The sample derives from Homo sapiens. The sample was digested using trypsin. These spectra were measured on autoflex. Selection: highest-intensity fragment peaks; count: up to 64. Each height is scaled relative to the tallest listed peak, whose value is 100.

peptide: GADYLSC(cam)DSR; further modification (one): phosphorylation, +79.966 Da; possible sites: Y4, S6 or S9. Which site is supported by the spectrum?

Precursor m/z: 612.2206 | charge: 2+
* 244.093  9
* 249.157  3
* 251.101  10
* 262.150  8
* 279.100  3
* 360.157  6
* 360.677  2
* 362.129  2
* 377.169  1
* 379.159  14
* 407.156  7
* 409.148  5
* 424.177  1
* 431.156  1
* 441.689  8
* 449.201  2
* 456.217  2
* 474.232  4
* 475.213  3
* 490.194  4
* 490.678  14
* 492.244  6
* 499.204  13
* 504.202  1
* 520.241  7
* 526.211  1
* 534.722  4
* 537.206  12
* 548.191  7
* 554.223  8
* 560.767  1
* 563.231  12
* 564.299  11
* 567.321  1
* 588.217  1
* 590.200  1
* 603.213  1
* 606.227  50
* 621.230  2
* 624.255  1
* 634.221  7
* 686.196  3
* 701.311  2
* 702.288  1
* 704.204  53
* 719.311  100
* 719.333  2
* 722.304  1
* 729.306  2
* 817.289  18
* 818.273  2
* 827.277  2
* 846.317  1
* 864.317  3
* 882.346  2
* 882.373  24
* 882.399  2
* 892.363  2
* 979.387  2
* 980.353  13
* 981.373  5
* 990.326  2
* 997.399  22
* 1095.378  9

Modification at S6 explains b5 at 520.241, y5 at 704.204 and y6 at 817.289; modification at Y4 does not. A fit to y2 at 262.150 and y4 at 537.206 is obtained with S6 and not with S9. The modified site is S6, giving GADYLS(ph)C(cam)DSR.

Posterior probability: 0.99
Fragment annotation:
244.093	b3
262.150	y2
379.159	a4
407.156	b4
409.148	y6^2
441.689	y7-H3PO4^2
490.678	y7^2
492.244	a5
499.204	y8-H3PO4^2
520.241	b5
534.722	y9-H3PO4^2
537.206	y4
548.191	y8^2
563.231	precursor-H3PO4^2
603.213	precursor-H2O^2
606.227	y5-H3PO4
686.196	y5-H2O
704.204	y5
719.311	y6-H3PO4
817.289	y6
864.317	b8-H3PO4
882.373	y7-H3PO4
980.353	y7
997.399	y8-H3PO4
1095.378	y8